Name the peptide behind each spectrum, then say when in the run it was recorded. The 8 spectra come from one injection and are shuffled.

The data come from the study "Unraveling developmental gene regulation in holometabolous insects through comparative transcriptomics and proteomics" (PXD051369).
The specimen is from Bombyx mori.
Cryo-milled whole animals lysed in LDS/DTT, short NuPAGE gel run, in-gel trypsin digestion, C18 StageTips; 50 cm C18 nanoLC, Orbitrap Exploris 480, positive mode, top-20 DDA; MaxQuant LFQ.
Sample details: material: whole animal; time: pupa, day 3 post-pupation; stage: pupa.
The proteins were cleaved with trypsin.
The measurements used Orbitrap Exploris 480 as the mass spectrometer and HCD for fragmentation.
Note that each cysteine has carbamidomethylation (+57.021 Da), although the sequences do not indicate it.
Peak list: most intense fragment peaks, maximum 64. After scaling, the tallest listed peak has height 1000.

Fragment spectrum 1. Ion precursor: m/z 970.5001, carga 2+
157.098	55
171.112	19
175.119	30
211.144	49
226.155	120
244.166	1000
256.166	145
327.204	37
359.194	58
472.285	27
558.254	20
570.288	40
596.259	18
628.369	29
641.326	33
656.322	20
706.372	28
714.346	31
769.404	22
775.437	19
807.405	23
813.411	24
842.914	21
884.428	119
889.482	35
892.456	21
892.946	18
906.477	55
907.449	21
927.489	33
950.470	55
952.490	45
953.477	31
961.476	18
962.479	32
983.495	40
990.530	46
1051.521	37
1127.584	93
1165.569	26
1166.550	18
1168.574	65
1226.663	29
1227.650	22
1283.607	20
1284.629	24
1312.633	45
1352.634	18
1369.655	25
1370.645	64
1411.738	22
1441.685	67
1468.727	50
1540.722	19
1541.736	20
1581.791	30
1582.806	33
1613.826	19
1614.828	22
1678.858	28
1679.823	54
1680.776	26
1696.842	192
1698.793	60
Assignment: GVVASDGQVHTNFGVIDPK [99%]
Peak labels:
157.098	55 "b2"
171.112	19 "internal VA"
175.119	30 "n/a"
211.144	49 "n/a"
226.155	120 "y2-H2O"
244.166	1000 "y2"
256.166	145 "b3"
327.204	37 "b4"
359.194	58 "y3"
472.285	27 "n/a"
558.254	20 "n/a"
570.288	40 "n/a"
596.259	18 "n/a"
628.369	29 "y6"
641.326	33 "n/a"
656.322	20 "n/a"
706.372	28 "y13 2+"
714.346	31 "b8"
769.404	22 "n/a"
775.437	19 "y7"
807.405	23 "y15 2+"
813.411	24 "b9"
842.914	21 "y16 2+"
884.428	119 "n/a"
889.482	35 "y8"
892.456	21 "y17 2+"
892.946	18 "n/a"
906.477	55 "n/a"
907.449	21 "n/a"
927.489	33 "n/a"
950.470	55 "b10"
952.490	45 "n/a"
953.477	31 "n/a"
961.476	18 "n/a"
962.479	32 "n/a"
983.495	40 "n/a"
990.530	46 "y9"
1051.521	37 "b11"
1127.584	93 "y10"
1165.569	26 "b12"
1166.550	18 "n/a"
1168.574	65 "n/a"
1226.663	29 "y11"
1227.650	22 "n/a"
1283.607	20 "n/a"
1284.629	24 "a13"
1312.633	45 "b13"
1352.634	18 "b14-NH3"
1369.655	25 "b14"
1370.645	64 "n/a"
1411.738	22 "y13"
1441.685	67 "n/a"
1468.727	50 "b15"
1540.722	19 "n/a"
1541.736	20 "n/a"
1581.791	30 "n/a"
1582.806	33 "n/a"
1613.826	19 "n/a"
1614.828	22 "n/a"
1678.858	28 "n/a"
1679.823	54 "b17-NH3"
1680.776	26 "n/a"
1696.842	192 "b17"
1698.793	60 "n/a"
Retention time: 71.4 min

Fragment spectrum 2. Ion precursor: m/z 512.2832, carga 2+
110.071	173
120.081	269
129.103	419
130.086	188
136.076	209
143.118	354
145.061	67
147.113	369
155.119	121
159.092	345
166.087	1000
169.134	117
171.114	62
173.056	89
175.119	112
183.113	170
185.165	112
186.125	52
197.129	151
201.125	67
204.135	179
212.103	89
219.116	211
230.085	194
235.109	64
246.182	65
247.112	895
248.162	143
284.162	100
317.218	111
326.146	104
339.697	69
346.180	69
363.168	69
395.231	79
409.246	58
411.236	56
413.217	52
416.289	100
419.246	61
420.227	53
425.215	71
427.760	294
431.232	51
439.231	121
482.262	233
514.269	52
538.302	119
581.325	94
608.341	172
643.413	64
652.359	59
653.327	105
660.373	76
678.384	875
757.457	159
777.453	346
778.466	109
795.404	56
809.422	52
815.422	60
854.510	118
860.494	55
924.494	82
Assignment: VM(ox)VPVSFTK [99%]
Peak labels:
110.071	173 "n/a"
120.081	269 "F immonium"
129.103	419 "y1-H2O"
130.086	188 "y1-NH3"
136.076	209 "n/a"
143.118	354 "n/a"
145.061	67 "n/a"
147.113	369 "y1"
155.119	121 "n/a"
159.092	345 "n/a"
166.087	1000 "n/a"
169.134	117 "n/a"
171.114	62 "n/a"
173.056	89 "n/a"
175.119	112 "n/a"
183.113	170 "b2-CH4SO"
185.165	112 "n/a"
186.125	52 "n/a"
197.129	151 "n/a"
201.125	67 "n/a"
204.135	179 "n/a"
212.103	89 "n/a"
219.116	211 "a2"
230.085	194 "n/a"
235.109	64 "n/a"
246.182	65 "n/a"
247.112	895 "b2"
248.162	143 "y2"
284.162	100 "internal PVS"
317.218	111 "n/a"
326.146	104 "n/a"
339.697	69 "y6 2+"
346.180	69 "b3"
363.168	69 "n/a"
395.231	79 "y3"
409.246	58 "n/a"
411.236	56 "n/a"
413.217	52 "n/a"
416.289	100 "n/a"
419.246	61 "n/a"
420.227	53 "n/a"
425.215	71 "n/a"
427.760	294 "n/a"
431.232	51 "internal PVSF"
439.231	121 "n/a"
482.262	233 "y4"
514.269	52 "n/a"
538.302	119 "n/a"
581.325	94 "n/a"
608.341	172 "n/a"
643.413	64 "n/a"
652.359	59 "n/a"
653.327	105 "n/a"
660.373	76 "y6-H2O"
678.384	875 "y6"
757.457	159 "n/a"
777.453	346 "y7"
778.466	109 "n/a"
795.404	56 "n/a"
809.422	52 "n/a"
815.422	60 "n/a"
854.510	118 "n/a"
860.494	55 "y8-CH4SO"
924.494	82 "y8"
Apparently also in the isolation window: GIPNNIVLGK (2+, m/z 512.81): b2 (171.114), y2 (204.135), y3 (317.218), y4 (416.289), y6 (643.413), y7 (757.457), y8 (854.510)
Retention time: 70.2 min

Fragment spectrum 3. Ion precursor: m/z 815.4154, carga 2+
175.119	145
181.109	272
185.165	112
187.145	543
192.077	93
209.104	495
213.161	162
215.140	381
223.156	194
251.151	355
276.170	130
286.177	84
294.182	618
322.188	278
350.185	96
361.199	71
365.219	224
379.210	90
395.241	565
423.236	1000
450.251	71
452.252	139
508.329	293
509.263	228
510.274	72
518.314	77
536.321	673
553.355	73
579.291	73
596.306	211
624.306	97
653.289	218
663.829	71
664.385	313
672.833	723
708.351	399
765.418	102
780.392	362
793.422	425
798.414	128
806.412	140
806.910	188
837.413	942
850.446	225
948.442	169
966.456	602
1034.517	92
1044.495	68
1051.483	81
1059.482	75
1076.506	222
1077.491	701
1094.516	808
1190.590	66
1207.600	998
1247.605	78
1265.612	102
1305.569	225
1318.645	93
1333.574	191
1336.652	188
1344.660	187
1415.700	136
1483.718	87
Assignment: TLAHLQEGPSSGSAFK [99%]
Peak labels:
175.119	145 "n/a"
181.109	272 "internal AH-CO"
185.165	112 "n/a"
187.145	543 "a2"
192.077	93 "n/a"
209.104	495 "internal AH"
213.161	162 "n/a"
215.140	381 "b2"
223.156	194 "internal HL-CO"
251.151	355 "internal HL"
276.170	130 "y2-H2O"
286.177	84 "b3"
294.182	618 "y2"
322.188	278 "internal LAH"
350.185	96 "n/a"
361.199	71 "n/a"
365.219	224 "y3"
379.210	90 "internal HLQ"
395.241	565 "a4"
423.236	1000 "b4"
450.251	71 "internal AHLQ"
452.252	139 "y4"
508.329	293 "a5"
509.263	228 "n/a"
510.274	72 "n/a"
518.314	77 "b5-H2O"
536.321	673 "b5"
553.355	73 "n/a"
579.291	73 "n/a"
596.306	211 "y6"
624.306	97 "b13-H2O 2+"
653.289	218 "n/a"
663.829	71 "y13-H2O 2+"
664.385	313 "b6"
672.833	723 "y13 2+"
708.351	399 "y14 2+"
765.418	102 "n/a"
780.392	362 "y8"
793.422	425 "b7"
798.414	128 "n/a"
806.412	140 "p-H2O 2+"
806.910	188 "p-NH3 2+"
837.413	942 "y9"
850.446	225 "b8"
948.442	169 "y10-H2O"
966.456	602 "y10"
1034.517	92 "n/a"
1044.495	68 "n/a"
1051.483	81 "n/a"
1059.482	75 "n/a"
1076.506	222 "y11-H2O"
1077.491	701 "y11-NH3"
1094.516	808 "y11"
1190.590	66 "n/a"
1207.600	998 "y12"
1247.605	78 "b13-H2O"
1265.612	102 "b13"
1305.569	225 "n/a"
1318.645	93 "b14-H2O"
1333.574	191 "n/a"
1336.652	188 "b14"
1344.660	187 "y13"
1415.700	136 "y14"
1483.718	87 "b15"
Retention time: 50.6 min

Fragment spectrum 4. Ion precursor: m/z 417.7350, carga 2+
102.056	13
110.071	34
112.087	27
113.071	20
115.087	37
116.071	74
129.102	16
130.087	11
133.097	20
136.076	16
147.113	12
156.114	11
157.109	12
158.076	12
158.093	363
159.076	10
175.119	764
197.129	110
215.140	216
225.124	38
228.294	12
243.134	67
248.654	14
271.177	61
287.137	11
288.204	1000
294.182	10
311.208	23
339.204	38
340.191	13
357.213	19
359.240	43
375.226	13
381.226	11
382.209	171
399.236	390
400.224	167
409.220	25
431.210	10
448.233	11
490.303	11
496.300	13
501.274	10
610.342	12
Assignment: (pyro)-QINHALR [95%]
Peak labels:
102.056	13 "n/a"
110.071	34 "H immonium"
112.087	27 "R-NH3 immonium"
113.071	20 "n/a"
115.087	37 "n/a"
116.071	74 "n/a"
129.102	16 "n/a"
130.087	11 "n/a"
133.097	20 "n/a"
136.076	16 "n/a"
147.113	12 "n/a"
156.114	11 "n/a"
157.109	12 "y1-H2O"
158.076	12 "n/a"
158.093	363 "y1-NH3"
159.076	10 "n/a"
175.119	764 "y1"
197.129	110 "a2"
215.140	216 "n/a"
225.124	38 "b2"
228.294	12 "n/a"
243.134	67 "n/a"
248.654	14 "y4 2+"
271.177	61 "y2-NH3"
287.137	11 "n/a"
288.204	1000 "y2"
294.182	10 "n/a"
311.208	23 "n/a"
339.204	38 "n/a"
340.191	13 "n/a"
357.213	19 "n/a"
359.240	43 "y3"
375.226	13 "n/a"
381.226	11 "n/a"
382.209	171 "n/a"
399.236	390 "n/a"
400.224	167 "n/a"
409.220	25 "p-NH3 2+"
431.210	10 "n/a"
448.233	11 "n/a"
490.303	11 "n/a"
496.300	13 "y4"
501.274	10 "n/a"
610.342	12 "y5"
Retention time: 41.5 min

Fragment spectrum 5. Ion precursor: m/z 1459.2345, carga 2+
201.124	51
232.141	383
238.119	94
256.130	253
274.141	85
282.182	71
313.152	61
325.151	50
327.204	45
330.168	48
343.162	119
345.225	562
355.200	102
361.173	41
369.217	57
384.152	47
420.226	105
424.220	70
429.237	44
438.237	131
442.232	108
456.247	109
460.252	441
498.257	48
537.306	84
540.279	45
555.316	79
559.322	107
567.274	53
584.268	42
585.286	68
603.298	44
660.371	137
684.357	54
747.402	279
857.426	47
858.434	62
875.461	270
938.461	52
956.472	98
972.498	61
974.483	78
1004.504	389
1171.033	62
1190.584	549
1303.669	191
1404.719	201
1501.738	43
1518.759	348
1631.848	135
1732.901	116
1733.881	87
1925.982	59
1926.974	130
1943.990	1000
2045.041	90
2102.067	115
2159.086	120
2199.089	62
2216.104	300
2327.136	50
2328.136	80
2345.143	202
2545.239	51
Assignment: VSSVSIEGGGTPNTLNTLWEQSTVDLGR [99%]
Peak labels:
201.124	51 "internal SI"
232.141	383 "y2"
238.119	94 "n/a"
256.130	253 "b3-H2O"
274.141	85 "b3"
282.182	71 "n/a"
313.152	61 "internal TPN"
325.151	50 "n/a"
327.204	45 "n/a"
330.168	48 "internal SIE"
343.162	119 "n/a"
345.225	562 "y3"
355.200	102 "b4-H2O"
361.173	41 "internal SSVS"
369.217	57 "n/a"
384.152	47 "n/a"
420.226	105 "n/a"
424.220	70 "n/a"
429.237	44 "internal VSIE"
438.237	131 "n/a"
442.232	108 "b5-H2O"
456.247	109 "n/a"
460.252	441 "y4"
498.257	48 "n/a"
537.306	84 "n/a"
540.279	45 "internal PNTLN"
555.316	79 "b6-H2O"
559.322	107 "y5"
567.274	53 "n/a"
584.268	42 "n/a"
585.286	68 "n/a"
603.298	44 "n/a"
660.371	137 "y6"
684.357	54 "b7-H2O"
747.402	279 "y7"
857.426	47 "n/a"
858.434	62 "y8-NH3"
875.461	270 "y8"
938.461	52 "n/a"
956.472	98 "b11-H2O"
972.498	61 "y17 2+"
974.483	78 "b11"
1004.504	389 "y9"
1171.033	62 "n/a"
1190.584	549 "y10"
1303.669	191 "y11"
1404.719	201 "y12"
1501.738	43 "y13-NH3"
1518.759	348 "y13"
1631.848	135 "y14"
1732.901	116 "y15"
1733.881	87 "n/a"
1925.982	59 "y17-H2O"
1926.974	130 "y17-NH3"
1943.990	1000 "y17"
2045.041	90 "y18"
2102.067	115 "y19"
2159.086	120 "y20"
2199.089	62 "y21-NH3"
2216.104	300 "y21"
2327.136	50 "y22-H2O"
2328.136	80 "y22-NH3"
2345.143	202 "y22"
2545.239	51 "n/a"
Retention time: 109.0 min

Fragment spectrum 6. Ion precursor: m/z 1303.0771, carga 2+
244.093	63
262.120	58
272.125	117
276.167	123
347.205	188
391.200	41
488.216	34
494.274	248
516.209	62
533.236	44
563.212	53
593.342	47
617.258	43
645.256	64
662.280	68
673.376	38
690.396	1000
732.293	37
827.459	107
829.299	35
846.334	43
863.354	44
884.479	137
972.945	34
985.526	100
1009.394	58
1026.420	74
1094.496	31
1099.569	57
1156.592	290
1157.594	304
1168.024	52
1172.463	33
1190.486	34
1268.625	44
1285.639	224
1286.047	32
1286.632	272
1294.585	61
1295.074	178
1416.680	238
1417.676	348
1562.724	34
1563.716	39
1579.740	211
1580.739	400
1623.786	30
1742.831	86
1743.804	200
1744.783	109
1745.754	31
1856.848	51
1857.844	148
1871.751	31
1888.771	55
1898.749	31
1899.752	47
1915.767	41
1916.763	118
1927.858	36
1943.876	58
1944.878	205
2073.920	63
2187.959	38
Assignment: VGDFNESNYYMEGNTGHPVFATR [99%]
Peak labels:
244.093	63 "internal NE"
262.120	58 "internal FN"
272.125	117 "b3"
276.167	123 "y2"
347.205	188 "y3"
391.200	41 "n/a"
488.216	34 "n/a"
494.274	248 "y4"
516.209	62 "b5-NH3"
533.236	44 "b5"
563.212	53 "n/a"
593.342	47 "y5"
617.258	43 "n/a"
645.256	64 "b6-NH3"
662.280	68 "b6"
673.376	38 "y6-NH3"
690.396	1000 "y6"
732.293	37 "b7-NH3"
827.459	107 "y7"
829.299	35 "n/a"
846.334	43 "b8-NH3"
863.354	44 "b8"
884.479	137 "y8"
972.945	34 "n/a"
985.526	100 "y9"
1009.394	58 "b9-NH3"
1026.420	74 "b9"
1094.496	31 "n/a"
1099.569	57 "y10"
1156.592	290 "y11"
1157.594	304 "y11 M+1"
1168.024	52 "n/a"
1172.463	33 "b10-NH3"
1190.486	34 "n/a"
1268.625	44 "n/a"
1285.639	224 "y12"
1286.047	32 "n/a"
1286.632	272 "y12 M+1"
1294.585	61 "n/a"
1295.074	178 "n/a"
1416.680	238 "y13"
1417.676	348 "y13 M+1"
1562.724	34 "y14-NH3"
1563.716	39 "y14-NH3 M+1"
1579.740	211 "y14"
1580.739	400 "y14 M+1"
1623.786	30 "n/a"
1742.831	86 "n/a"
1743.804	200 "n/a"
1744.783	109 "n/a"
1745.754	31 "n/a"
1856.848	51 "y16"
1857.844	148 "n/a"
1871.751	31 "n/a"
1888.771	55 "n/a"
1898.749	31 "b17-NH3"
1899.752	47 "b17-NH3 M+1"
1915.767	41 "b17"
1916.763	118 "n/a"
1927.858	36 "n/a"
1943.876	58 "y17"
1944.878	205 "n/a"
2073.920	63 "n/a"
2187.959	38 "n/a"
Retention time: 78.7 min

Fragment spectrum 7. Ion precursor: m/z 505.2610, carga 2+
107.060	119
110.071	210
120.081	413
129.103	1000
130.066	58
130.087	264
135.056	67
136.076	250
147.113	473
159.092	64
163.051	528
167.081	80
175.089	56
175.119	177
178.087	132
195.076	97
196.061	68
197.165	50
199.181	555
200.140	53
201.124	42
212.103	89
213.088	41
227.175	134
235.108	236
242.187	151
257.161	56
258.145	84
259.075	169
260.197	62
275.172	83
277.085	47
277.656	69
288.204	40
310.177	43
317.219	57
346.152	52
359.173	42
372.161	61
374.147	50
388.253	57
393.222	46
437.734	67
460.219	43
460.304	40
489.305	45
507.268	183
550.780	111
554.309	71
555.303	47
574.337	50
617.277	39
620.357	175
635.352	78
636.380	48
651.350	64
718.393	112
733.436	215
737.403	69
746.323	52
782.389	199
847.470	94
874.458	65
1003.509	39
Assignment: EM(ox)LLNFAR [99%]
Peak labels:
107.060	119 "n/a"
110.071	210 "n/a"
120.081	413 "F immonium"
129.103	1000 "n/a"
130.066	58 "n/a"
130.087	264 "n/a"
135.056	67 "n/a"
136.076	250 "n/a"
147.113	473 "n/a"
159.092	64 "n/a"
163.051	528 "n/a"
167.081	80 "n/a"
175.089	56 "n/a"
175.119	177 "y1"
178.087	132 "n/a"
195.076	97 "n/a"
196.061	68 "n/a"
197.165	50 "n/a"
199.181	555 "n/a"
200.140	53 "n/a"
201.124	42 "n/a"
212.103	89 "n/a"
213.088	41 "b2-CH4SO"
227.175	134 "n/a"
235.108	236 "n/a"
242.187	151 "n/a"
257.161	56 "n/a"
258.145	84 "n/a"
259.075	169 "b2-H2O"
260.197	62 "n/a"
275.172	83 "n/a"
277.085	47 "b2"
277.656	69 "n/a"
288.204	40 "n/a"
310.177	43 "n/a"
317.219	57 "n/a"
346.152	52 "n/a"
359.173	42 "n/a"
372.161	61 "b3-H2O"
374.147	50 "n/a"
388.253	57 "n/a"
393.222	46 "y3"
437.734	67 "n/a"
460.219	43 "n/a"
460.304	40 "n/a"
489.305	45 "n/a"
507.268	183 "y4"
550.780	111 "n/a"
554.309	71 "n/a"
555.303	47 "n/a"
574.337	50 "n/a"
617.277	39 "n/a"
620.357	175 "y5"
635.352	78 "n/a"
636.380	48 "n/a"
651.350	64 "n/a"
718.393	112 "n/a"
733.436	215 "y6"
737.403	69 "n/a"
746.323	52 "n/a"
782.389	199 "n/a"
847.470	94 "n/a"
874.458	65 "n/a"
1003.509	39 "n/a"
Retention time: 73.8 min

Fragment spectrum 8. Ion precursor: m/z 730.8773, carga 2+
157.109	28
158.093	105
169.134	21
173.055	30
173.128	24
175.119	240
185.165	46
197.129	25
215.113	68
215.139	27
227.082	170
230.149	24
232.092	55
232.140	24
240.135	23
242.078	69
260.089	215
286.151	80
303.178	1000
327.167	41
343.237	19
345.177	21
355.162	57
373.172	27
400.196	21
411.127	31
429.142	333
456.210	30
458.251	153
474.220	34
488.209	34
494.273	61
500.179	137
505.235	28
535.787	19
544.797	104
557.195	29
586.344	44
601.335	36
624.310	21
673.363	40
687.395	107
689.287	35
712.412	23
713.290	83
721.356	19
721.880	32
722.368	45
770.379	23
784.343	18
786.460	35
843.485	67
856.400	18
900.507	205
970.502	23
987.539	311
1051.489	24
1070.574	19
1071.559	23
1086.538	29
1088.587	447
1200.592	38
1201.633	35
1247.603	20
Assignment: DGSITSGGVTKPWR [99%]
Peak labels:
157.109	28 "y1-H2O"
158.093	105 "y1-NH3"
169.134	21 "n/a"
173.055	30 "b2"
173.128	24 "n/a"
175.119	240 "y1"
185.165	46 "n/a"
197.129	25 "internal IT-H2O"
215.113	68 "n/a"
215.139	27 "internal IT"
227.082	170 "n/a"
230.149	24 "internal TK"
232.092	55 "a3"
232.140	24 "n/a"
240.135	23 "n/a"
242.078	69 "b3-H2O"
260.089	215 "b3"
286.151	80 "n/a"
303.178	1000 "n/a"
327.167	41 "n/a"
343.237	19 "n/a"
345.177	21 "a4"
355.162	57 "b4-H2O"
373.172	27 "b4"
400.196	21 "n/a"
411.127	31 "n/a"
429.142	333 "n/a"
456.210	30 "b5-H2O"
458.251	153 "y3"
474.220	34 "b5"
488.209	34 "n/a"
494.273	61 "y9 2+"
500.179	137 "n/a"
505.235	28 "n/a"
535.787	19 "y10-H2O 2+"
544.797	104 "y10 2+"
557.195	29 "n/a"
586.344	44 "y4"
601.335	36 "y11 2+"
624.310	21 "n/a"
673.363	40 "y13 2+"
687.395	107 "y5"
689.287	35 "n/a"
712.412	23 "n/a"
713.290	83 "n/a"
721.356	19 "n/a"
721.880	32 "p-H2O 2+"
722.368	45 "p-NH3 2+"
770.379	23 "n/a"
784.343	18 "n/a"
786.460	35 "y6"
843.485	67 "y7"
856.400	18 "n/a"
900.507	205 "y8"
970.502	23 "n/a"
987.539	311 "y9"
1051.489	24 "n/a"
1070.574	19 "y10-H2O"
1071.559	23 "y10-NH3"
1086.538	29 "n/a"
1088.587	447 "y10"
1200.592	38 "n/a"
1201.633	35 "n/a"
1247.603	20 "n/a"
Retention time: 54.4 min